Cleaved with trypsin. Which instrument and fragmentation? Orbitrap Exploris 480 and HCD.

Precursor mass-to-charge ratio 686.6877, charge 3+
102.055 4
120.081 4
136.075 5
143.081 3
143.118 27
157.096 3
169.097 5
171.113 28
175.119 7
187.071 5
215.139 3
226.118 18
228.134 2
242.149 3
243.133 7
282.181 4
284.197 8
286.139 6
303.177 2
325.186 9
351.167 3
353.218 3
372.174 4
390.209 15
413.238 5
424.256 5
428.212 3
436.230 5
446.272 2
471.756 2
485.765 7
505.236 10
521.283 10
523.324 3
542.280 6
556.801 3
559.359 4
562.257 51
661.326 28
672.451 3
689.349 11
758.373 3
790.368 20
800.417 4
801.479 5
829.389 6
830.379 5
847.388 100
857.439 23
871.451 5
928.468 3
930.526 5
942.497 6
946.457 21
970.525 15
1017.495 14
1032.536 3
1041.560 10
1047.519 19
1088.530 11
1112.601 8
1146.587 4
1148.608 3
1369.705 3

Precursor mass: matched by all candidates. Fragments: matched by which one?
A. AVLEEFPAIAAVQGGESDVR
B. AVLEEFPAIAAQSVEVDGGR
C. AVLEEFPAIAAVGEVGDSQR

Candidate C.

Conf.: very high, 99%
Annotation: 102.055 is E immonium; 120.081 is F immonium; 143.081 is AA internal; 143.118 is a2+; 157.096 is VG internal; 169.097 is PA internal; 171.113 is b2+; 175.119 is y1+; 187.071 is GE internal; 215.139 is LE-CO internal; 228.134 is AVG internal; 242.149 is AAV internal; 243.133 is LE internal; 282.181 is PAI internal; 284.197 is b3+; 286.139 is VGE internal; 303.177 is y2+; 353.218 is PAIA internal; 372.174 is LEE internal; 390.209 is y3+; 413.238 is b4+; 424.256 is PAIAA internal; 505.236 is y4+; 523.324 is PAIAAV internal; 542.280 is b5+; 562.257 is y5+; 661.326 is y6+; 689.349 is b6+; 790.368 is y7+; 847.388 is y8+; 857.439 is b8+; 946.457 is y9+; 970.525 is b9+; 1017.495 is y10+; 1041.560 is b10+; 1088.530 is y11+; 1112.601 is b11+; 1369.705 is y14+